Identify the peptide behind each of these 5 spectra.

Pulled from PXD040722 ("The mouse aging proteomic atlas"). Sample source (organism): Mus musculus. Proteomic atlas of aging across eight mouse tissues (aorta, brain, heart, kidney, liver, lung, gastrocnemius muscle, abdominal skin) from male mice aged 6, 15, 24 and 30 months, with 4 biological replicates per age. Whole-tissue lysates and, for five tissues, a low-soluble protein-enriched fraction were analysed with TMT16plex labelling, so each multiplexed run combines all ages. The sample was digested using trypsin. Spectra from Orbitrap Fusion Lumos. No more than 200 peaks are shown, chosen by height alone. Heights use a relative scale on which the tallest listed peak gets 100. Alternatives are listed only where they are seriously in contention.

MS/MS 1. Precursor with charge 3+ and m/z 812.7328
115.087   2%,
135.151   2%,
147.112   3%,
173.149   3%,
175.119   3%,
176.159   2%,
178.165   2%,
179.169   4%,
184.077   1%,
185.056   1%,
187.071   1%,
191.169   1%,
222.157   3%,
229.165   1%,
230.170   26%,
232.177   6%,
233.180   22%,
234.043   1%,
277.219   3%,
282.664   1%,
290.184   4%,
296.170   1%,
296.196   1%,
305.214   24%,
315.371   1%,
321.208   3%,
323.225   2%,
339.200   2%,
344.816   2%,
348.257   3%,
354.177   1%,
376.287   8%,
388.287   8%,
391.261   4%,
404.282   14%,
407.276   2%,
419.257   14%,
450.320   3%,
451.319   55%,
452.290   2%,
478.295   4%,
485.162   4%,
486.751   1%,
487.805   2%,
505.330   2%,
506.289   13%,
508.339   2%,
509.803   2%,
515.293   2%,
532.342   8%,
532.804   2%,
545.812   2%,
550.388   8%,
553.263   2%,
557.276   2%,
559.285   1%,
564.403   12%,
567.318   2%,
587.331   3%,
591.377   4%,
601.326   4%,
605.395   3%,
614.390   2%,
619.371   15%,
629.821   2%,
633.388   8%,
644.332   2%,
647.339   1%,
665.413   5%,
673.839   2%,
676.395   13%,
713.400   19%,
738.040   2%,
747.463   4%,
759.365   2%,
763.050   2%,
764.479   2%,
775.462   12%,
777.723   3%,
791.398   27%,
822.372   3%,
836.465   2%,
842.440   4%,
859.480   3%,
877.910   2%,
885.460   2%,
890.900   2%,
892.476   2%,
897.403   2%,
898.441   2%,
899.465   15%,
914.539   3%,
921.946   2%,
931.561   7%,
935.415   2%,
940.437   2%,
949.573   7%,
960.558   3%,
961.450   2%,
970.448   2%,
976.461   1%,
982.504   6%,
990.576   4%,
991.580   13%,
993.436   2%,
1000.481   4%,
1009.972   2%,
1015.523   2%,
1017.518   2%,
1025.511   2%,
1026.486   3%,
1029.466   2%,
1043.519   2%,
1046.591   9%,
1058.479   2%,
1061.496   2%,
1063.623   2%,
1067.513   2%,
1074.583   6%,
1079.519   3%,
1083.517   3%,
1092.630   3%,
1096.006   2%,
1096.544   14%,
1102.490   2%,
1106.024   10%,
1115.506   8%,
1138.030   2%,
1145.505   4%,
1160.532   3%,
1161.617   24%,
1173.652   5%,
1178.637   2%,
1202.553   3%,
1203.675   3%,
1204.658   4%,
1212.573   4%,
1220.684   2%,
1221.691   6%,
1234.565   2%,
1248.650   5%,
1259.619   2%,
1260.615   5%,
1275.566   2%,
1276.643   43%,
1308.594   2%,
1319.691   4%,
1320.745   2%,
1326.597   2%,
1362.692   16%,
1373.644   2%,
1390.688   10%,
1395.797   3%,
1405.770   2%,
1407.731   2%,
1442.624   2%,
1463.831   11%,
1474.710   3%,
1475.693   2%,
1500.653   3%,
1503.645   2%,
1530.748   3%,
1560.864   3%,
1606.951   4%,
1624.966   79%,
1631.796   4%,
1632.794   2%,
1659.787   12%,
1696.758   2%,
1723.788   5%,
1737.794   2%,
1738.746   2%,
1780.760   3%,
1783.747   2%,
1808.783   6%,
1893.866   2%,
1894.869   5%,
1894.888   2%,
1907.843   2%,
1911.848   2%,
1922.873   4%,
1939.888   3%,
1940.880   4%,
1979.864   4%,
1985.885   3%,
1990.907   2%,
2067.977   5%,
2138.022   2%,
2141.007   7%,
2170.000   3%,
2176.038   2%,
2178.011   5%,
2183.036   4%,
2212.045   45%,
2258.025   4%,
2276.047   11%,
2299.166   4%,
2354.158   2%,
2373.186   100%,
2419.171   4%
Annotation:
ion	m/z
y(1)	451.319
y(2)	564.403
y(3)	713.400
y(4)	842.440
y(5)	899.465
y(7)	1160.532
y(8)	1275.566
b(1)	419.257
b(2)	506.289
b(3)	619.371
b(4)	676.395
b(5)	775.462
b(6)	931.561
b(7)	1046.591
b(8)	1161.617
b(9)	1276.643
b(10)	1390.688
b(13)	1723.788
b(15) 2+	993.436
y(6)-CH4SO	982.504
y(6)-NH3	1029.466
y(7)-CH4SO	1096.544
y(9)-CH4SO	1326.597
b(6)-NH3	914.539
b(9)-NH3	1259.619
b(9)-H2O 2+	629.821
b(12)-CH4SO	1530.748
b(13)-CH4SO	1659.787
b(14)-CH4SO	1808.783
a(1)	391.261
a(2)	478.295
a(3)	591.377
a(5)	747.463
a(9)	1248.650
a(10)	1362.692
precursor-CH4SO 3+	791.398
whole tag	305.214
reporter	135.151
Putative peptide: [+304.2071]-NSLGVRDDDNM[+15.9949]GEC[+45.9877]LK[+304.2071] (prob. 0.90)

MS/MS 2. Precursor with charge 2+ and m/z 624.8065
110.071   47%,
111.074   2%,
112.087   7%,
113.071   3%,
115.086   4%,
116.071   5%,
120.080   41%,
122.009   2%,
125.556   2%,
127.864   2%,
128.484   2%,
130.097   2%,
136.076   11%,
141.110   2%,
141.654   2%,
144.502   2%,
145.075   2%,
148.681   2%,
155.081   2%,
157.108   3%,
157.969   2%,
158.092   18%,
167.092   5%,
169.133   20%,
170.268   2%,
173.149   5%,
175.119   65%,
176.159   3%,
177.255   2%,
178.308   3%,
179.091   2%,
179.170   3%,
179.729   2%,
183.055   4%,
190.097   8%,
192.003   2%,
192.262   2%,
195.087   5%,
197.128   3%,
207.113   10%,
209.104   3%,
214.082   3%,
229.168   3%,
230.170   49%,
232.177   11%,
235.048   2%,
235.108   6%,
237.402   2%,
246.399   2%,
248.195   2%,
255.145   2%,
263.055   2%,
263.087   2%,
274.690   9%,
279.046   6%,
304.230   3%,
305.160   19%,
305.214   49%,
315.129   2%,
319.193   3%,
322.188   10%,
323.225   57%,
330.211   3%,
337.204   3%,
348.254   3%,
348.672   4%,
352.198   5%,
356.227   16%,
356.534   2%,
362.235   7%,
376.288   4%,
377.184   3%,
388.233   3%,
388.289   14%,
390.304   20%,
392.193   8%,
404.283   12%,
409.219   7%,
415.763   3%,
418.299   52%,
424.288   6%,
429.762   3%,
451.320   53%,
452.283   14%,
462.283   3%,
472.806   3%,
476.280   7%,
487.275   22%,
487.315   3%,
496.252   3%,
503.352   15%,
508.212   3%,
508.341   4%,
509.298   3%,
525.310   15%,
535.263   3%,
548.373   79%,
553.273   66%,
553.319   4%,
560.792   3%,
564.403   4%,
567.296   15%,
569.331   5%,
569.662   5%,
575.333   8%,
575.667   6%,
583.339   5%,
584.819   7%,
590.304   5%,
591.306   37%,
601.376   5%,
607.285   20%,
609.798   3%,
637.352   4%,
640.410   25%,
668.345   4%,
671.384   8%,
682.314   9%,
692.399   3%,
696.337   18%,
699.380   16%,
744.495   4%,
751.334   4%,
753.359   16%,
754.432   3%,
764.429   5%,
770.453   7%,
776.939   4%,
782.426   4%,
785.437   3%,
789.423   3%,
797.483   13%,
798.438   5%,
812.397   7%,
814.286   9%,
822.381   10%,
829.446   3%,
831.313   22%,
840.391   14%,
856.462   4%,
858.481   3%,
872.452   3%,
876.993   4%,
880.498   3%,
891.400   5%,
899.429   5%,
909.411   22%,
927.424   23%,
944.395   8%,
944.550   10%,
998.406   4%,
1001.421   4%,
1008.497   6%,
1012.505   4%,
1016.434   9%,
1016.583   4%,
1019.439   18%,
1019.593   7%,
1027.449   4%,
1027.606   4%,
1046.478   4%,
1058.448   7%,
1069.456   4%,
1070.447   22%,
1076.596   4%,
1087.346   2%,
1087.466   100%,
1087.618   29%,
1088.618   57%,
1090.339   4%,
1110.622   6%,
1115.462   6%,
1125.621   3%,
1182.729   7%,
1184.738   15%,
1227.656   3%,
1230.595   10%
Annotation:
ion	m/z
y(1)	175.119
y(2)	322.188
y(3)	409.219
y(4)	496.252
y(5)	553.273
y(6)	682.314
y(7)	831.313
b(1)	418.299
b(2)	567.296
b(3)	696.337
b(4)	753.359
b(5)	840.391
b(6)	927.424
y(1)-H2O	157.108
y(1)-NH3	158.092
y(2)-NH3	305.160
y(3)-NH3	392.193
y(5)-H2O	535.263
y(7)-NH3	814.286
b(5)-H2O	822.381
b(6)-H2O	909.411
a(1)	390.304
a(3)	668.345
a(5)	812.397
a(6)	899.429
Imm-R-NH3	112.087
Imm-F	120.080
whole tag	305.214
Putative peptide: [+304.2071]-LC[+45.9877]EGSSFR (prob. 0.90)

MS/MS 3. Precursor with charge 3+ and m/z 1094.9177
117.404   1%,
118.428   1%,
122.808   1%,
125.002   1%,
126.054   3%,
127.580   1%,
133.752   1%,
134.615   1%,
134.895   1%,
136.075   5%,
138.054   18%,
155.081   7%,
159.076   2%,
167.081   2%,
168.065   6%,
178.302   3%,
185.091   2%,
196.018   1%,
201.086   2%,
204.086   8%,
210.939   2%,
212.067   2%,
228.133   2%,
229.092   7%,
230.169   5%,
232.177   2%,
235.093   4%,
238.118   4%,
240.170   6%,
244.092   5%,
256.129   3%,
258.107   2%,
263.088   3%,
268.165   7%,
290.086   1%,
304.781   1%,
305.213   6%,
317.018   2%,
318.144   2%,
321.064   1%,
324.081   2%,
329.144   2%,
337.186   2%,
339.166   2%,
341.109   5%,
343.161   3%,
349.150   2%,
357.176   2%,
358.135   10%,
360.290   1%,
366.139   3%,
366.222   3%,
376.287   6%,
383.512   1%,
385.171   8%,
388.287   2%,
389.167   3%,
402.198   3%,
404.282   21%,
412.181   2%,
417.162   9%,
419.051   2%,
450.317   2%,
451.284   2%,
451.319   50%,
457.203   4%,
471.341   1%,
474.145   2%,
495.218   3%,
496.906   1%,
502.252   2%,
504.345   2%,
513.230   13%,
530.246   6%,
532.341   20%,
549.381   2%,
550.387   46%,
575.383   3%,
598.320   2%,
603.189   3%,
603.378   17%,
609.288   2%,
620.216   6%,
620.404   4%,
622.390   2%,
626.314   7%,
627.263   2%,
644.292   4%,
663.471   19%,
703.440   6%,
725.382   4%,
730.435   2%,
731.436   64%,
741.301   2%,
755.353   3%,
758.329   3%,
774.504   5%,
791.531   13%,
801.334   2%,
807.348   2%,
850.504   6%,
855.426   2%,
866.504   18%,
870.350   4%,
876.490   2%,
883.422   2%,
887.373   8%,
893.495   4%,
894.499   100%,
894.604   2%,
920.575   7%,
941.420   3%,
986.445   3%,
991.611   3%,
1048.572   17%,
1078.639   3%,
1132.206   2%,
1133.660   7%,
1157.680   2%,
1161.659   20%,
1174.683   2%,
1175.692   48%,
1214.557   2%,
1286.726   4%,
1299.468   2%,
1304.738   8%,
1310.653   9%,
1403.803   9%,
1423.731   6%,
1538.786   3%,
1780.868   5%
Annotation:
ion	m/z
y(1)	451.319
y(2)	550.387
y(3)	663.471
y(4)	791.531
y(5)	920.575
y(6)	991.611
y(7)	1078.639
y(8)	1175.692
y(9)	1304.738
y(10)	1403.803
b(1)	404.282
b(2)	532.341
b(3)	603.378
b(4)	731.436
b(5)	894.499
b(7)	1048.572
b(8)	1161.659
b(9)	1310.653
b(10)	1423.731
b(13)	1780.868
y(4)-NH3	774.504
y(8)-H2O	1157.680
y(9)-H2O	1286.726
b(5)-H2O	876.490
a(1)	376.287
a(2)	504.345
a(3)	575.383
a(4)	703.440
a(5)	866.504
a(8)	1133.660
internal PG	155.081
internal SA	159.076
internal PS-H2O	167.081
internal PS	185.091
internal AE	201.086
internal IN	228.133
internal NN	229.092
internal IC[+45.9877]-CO	235.093
internal PSA-H2O	238.118
internal NE	244.092
internal PSA	256.129
internal EQ	258.107
internal IC[+45.9877]	263.088
internal PGI	268.165
internal YPG	318.144
internal AEQ	329.144
internal NEV	343.161
internal NNE	358.135
internal EPSA	385.171
internal PGIC[+45.9877]	417.162
internal NNEV	457.203
internal PSAEQ	513.230
internal PGIC[+45.9877]I	530.246
internal PSAEQI	626.314
internal PGIC[+45.9877]IN	644.292
Imm-Y	136.075
whole tag	305.213
Putative peptide: [+304.2071]-VQAQYPGIC[+45.9877]INNEVVEPSAEQIVK[+304.2071] (prob. 0.90)

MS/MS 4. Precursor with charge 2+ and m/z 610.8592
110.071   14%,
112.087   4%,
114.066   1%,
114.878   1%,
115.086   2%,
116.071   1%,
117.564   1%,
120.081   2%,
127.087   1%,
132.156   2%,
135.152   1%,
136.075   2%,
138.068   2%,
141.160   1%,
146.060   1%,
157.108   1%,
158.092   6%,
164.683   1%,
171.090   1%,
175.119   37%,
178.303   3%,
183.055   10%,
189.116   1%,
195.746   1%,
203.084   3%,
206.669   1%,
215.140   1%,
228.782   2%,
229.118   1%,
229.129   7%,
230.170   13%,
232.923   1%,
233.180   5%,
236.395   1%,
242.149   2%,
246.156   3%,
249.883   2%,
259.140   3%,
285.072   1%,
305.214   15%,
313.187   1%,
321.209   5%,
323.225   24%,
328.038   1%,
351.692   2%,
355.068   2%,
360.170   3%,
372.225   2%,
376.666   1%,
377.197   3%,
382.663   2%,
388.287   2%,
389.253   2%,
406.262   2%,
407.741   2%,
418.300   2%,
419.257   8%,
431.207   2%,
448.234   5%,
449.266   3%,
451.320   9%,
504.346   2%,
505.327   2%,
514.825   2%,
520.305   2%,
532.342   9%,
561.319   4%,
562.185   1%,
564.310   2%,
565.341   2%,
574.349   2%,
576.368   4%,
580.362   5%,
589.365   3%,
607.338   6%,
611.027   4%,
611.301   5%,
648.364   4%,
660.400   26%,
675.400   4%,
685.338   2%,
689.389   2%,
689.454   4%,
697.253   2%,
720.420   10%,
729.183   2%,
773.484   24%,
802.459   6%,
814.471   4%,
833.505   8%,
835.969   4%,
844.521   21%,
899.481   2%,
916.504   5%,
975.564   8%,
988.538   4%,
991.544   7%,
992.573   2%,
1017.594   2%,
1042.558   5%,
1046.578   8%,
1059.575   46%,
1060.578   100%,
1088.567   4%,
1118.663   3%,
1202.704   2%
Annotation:
ion	m/z
y(1)	175.119
y(2)	246.156
y(3)	377.197
y(4)	448.234
y(5)	561.319
y(7)	802.459
b(1)	419.257
b(2)	532.342
b(3)	660.400
b(4)	773.484
b(5)	844.521
b(6)	975.564
y(1)-H2O	157.108
y(1)-NH3	158.092
y(2)-NH3	229.129
y(3)-NH3	360.170
y(4)-NH3	431.207
a(2)	504.346
internal QLA	313.187
Imm-R-NH3	112.087
whole tag	305.214
reporter	135.152
Putative peptide: (+304.21)-NLQLAMAR (prob. 0.99)
Calculated monoisotopic mass: 1219.7032 Da

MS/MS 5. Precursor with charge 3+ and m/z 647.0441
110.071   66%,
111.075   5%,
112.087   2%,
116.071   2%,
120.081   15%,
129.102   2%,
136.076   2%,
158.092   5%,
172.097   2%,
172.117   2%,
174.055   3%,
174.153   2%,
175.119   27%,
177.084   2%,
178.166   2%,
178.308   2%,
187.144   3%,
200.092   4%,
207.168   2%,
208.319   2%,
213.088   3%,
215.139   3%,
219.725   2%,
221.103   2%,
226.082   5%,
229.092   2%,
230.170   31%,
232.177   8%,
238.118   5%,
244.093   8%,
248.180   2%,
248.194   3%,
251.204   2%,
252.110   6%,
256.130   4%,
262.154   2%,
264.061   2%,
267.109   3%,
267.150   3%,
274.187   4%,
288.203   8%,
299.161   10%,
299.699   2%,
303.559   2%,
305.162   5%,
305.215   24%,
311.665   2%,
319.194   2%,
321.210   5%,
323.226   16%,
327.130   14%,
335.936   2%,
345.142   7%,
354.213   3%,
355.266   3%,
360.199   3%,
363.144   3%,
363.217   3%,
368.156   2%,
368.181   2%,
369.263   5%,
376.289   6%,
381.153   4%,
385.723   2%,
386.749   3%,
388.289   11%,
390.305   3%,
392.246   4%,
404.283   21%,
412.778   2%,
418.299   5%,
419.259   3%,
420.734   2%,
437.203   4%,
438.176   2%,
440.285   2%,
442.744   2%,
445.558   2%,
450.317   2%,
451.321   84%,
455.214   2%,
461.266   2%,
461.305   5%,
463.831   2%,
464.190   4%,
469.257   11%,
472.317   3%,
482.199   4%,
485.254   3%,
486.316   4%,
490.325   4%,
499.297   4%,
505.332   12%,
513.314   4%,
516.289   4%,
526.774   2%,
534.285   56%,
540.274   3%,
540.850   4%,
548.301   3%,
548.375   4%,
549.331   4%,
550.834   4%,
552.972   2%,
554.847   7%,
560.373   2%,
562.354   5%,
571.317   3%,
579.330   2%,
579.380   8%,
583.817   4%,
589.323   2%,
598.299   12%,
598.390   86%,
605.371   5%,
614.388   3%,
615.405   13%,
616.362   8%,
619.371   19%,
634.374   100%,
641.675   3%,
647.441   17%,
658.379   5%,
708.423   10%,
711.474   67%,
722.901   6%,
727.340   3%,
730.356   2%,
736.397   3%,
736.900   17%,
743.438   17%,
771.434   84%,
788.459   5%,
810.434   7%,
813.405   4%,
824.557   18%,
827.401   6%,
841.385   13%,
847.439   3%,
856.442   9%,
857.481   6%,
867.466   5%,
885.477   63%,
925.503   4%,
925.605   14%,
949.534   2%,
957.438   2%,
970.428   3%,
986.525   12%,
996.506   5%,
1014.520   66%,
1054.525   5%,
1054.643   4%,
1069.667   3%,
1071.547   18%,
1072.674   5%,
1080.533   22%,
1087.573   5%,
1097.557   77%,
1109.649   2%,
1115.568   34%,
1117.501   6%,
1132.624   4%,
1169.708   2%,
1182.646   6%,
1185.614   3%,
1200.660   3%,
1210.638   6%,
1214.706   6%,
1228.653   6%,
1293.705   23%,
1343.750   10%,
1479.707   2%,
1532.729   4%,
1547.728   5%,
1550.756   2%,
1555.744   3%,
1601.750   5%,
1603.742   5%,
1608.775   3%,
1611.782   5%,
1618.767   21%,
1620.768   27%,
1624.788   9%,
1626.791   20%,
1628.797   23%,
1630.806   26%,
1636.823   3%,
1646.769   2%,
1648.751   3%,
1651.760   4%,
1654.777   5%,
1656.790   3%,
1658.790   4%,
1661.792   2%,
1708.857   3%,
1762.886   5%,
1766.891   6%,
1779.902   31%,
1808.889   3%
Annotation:
ion	m/z
y(1)	451.321
y(2)	598.390
y(2) 2+	299.699
y(3)	711.474
y(4)	824.557
y(5)	925.605
y(6)	1054.643
b(1)	404.283
b(2)	505.332
b(3)	634.374
b(4)	771.434
b(5)	885.477
b(6)	1014.520
b(7)	1115.568
b(8)	1228.653
b(3)-H2O	616.362
b(5)-H2O	867.466
b(6)-H2O	996.506
b(7)-H2O	1097.557
b(8)-H2O	1210.638
b(10)-NH3 2+	736.397
a(1)	376.289
a(4)	743.438
a(5)	857.481
a(6)	986.525
a(7)	1087.573
a(8)	1200.660
internal TI-CO	187.144
internal TI	215.139
internal NE-H2O	226.082
internal NE	244.093
internal HN	252.110
internal EH	267.109
internal NET-H2O	327.130
internal NET	345.142
internal EHN-H2O	363.144
internal TEH	368.156
internal EHN	381.153
internal TEHN	482.199
Imm-H	110.071
Imm-F	120.081
whole tag	305.215
Imm-H isotope	111.075
Putative peptide: (+304.21)-VTEHNETILFK(+304.21) (prob. 0.99)
Calculated monoisotopic mass: 1938.1072 Da